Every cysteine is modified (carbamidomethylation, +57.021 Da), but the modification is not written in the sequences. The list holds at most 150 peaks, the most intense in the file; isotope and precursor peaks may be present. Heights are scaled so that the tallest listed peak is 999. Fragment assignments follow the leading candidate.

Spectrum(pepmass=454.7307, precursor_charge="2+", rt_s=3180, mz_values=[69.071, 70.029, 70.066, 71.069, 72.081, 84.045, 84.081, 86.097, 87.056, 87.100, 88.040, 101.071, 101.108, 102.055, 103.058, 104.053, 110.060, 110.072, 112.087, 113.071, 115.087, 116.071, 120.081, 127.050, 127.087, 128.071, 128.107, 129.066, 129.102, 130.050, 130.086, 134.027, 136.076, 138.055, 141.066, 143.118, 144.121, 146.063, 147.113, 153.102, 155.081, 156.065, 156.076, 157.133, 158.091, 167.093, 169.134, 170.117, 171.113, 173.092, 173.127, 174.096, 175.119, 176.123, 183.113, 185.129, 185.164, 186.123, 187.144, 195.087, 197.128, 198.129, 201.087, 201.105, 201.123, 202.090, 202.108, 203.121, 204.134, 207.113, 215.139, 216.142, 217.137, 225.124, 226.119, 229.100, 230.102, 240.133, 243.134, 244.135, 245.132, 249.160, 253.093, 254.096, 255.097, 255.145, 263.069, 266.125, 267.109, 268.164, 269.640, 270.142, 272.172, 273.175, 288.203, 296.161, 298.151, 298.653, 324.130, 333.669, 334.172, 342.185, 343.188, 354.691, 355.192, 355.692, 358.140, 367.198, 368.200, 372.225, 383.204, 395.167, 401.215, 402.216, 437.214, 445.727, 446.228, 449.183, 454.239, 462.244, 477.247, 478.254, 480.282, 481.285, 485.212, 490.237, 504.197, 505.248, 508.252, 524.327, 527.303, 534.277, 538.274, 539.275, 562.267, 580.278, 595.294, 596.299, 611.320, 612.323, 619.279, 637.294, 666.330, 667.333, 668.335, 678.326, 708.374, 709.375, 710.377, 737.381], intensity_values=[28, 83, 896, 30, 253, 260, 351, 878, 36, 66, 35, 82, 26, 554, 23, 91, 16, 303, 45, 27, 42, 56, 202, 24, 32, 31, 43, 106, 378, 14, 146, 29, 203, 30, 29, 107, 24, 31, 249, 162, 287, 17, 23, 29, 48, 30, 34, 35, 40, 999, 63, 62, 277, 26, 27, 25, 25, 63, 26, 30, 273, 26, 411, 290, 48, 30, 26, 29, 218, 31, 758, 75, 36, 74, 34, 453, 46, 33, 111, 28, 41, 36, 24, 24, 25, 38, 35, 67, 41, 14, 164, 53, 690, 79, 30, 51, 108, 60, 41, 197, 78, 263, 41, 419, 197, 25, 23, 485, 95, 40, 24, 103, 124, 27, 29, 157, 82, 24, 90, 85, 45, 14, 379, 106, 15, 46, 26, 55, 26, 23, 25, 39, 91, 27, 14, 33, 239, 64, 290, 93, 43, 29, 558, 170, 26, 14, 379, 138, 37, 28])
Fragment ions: 147.113 = y1, 204.134 = y2, 367.198 = y3, 480.282 = y4, 611.320 = y5, 708.374 = y6, 354.691 = y6++, 201.087 = b2, 129.102 = y1-H2O, 130.086 = y1-NH3, 186.123 = y2-H2O, 173.092 = a2, 445.727 = p-H2O++, 342.185 = int. PMI, 505.248 = int. PMIY, 562.267 = int. PMIYG, 70.066 = imm(P), 84.045 = imm(E-H2O), 84.081 = imm(K-NH3), 86.097 = imm(L/I), 101.108 = imm(K), 102.055 = imm(E), 104.053 = imm(M), 136.076 = imm(Y), 71.069 = imm(P) isotope, 87.100 = imm(L/I) isotope, 103.058 = imm(E) isotope, 174.096 = a2 isotope, 202.090 = b2 isotope, 343.188 = int. PMI isotope, 355.192 = y6++ isotope, 355.692 = y6++ 2nd isotope, 368.200 = y3 isotope, 446.228 = p-H2O++ isotope, 481.285 = y4 isotope, 612.323 = y5 isotope, 709.375 = y6 isotope, 710.377 = y6 2nd isotope
Candidates:
1. AEPMIYGK [high, 99%]
Mods: none; Mass error: -0.5 ppm; Explained intensity: 50%; Neutral mass: 907.447 Da; Stretches of unproven order: A1-E2

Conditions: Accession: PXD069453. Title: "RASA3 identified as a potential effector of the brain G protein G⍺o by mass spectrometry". Species sampled: Mus musculus. Experimental condition: material: whole brain lysate immunoprecipitate; treatment: anti-Gαo IP, GTPγS; dose: 100 µM nucleotide; extract: gel plug in-gel tryptic digest. The digest was prepared with trypsin. The experiment used Q Exactive Plus as its mass spectrometer.